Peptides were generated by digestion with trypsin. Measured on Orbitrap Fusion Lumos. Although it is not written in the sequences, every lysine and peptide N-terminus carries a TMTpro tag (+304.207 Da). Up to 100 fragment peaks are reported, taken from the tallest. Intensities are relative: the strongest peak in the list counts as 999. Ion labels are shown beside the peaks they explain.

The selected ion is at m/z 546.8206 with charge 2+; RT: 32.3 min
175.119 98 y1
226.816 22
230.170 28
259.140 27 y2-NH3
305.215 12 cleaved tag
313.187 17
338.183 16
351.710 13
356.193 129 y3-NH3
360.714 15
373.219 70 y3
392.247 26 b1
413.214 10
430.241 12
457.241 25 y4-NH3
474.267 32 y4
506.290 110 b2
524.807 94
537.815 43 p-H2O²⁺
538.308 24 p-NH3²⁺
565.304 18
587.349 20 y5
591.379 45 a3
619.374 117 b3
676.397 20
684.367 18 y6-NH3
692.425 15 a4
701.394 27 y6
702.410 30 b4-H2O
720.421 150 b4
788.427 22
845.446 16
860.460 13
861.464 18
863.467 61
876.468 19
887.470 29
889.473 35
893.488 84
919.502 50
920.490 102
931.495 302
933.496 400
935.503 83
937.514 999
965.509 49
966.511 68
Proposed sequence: SNITPTR
Certainty: confident
Modifications: only the fixed ones
Calculated mass: 1091.6260 Da
Precursor error: +0.6 ppm
Matched intensity: 28%
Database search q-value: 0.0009
Order taken from the database: P5-T6